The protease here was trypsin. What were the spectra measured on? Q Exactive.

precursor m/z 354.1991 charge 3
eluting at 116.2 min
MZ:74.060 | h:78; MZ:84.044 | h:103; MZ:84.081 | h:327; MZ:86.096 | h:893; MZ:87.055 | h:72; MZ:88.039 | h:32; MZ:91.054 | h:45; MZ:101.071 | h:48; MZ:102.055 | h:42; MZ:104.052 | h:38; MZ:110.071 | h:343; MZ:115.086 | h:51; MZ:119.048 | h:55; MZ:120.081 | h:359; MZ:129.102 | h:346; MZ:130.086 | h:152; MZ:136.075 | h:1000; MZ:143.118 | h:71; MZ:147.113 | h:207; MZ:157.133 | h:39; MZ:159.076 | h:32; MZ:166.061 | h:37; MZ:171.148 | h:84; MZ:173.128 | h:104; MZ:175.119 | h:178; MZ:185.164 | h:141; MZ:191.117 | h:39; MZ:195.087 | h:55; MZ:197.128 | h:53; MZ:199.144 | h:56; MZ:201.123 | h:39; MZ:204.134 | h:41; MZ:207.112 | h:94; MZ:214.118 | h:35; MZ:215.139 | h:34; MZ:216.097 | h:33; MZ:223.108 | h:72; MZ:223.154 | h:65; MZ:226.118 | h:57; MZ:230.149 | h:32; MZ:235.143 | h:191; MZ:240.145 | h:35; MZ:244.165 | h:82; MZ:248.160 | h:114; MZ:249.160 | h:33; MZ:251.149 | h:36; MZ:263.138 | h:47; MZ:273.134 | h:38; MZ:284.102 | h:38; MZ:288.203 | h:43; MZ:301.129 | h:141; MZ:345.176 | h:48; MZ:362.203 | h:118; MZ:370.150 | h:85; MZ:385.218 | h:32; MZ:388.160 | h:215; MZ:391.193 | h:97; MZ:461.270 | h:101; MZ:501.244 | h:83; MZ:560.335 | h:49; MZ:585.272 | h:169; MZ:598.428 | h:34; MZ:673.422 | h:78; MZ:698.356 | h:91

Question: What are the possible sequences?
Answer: SYHIVVNTK
Match probability: 99%
Competing matches: n/a

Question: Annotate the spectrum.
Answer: 136.075 [imm(Y)] | 86.096 [imm(L/I)] | 129.102 [y1-H2O] | 110.071 [imm(H)] | 84.081 [imm(K-NH3)] | 388.160 [b3] | 147.113 [y1] | 130.086 [y1-NH3] | 301.129 [YH internal] | 362.203 [y3] | 248.160 [y2] | 461.270 [y4] | 370.150 [b3-H2O] | 171.148 [VV-CO internal] | 501.244 [b4] | 673.422 [y6] | 74.060 [y1++] | 223.108 [a2] | 87.055 [imm(N)] | 223.154 [HI-CO internal] | 199.144 [VV internal] | 560.335 [y5] | 345.176 [y3-NH3] | 273.134 [YH-CO internal] | 251.149 [HI internal] | 214.118 [VN internal] | 216.097 [NT internal] | 230.149 [y2-H2O]

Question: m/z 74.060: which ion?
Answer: Assignment for m/z 74.060: y1++, i.e. the last residue (K), charge 2+.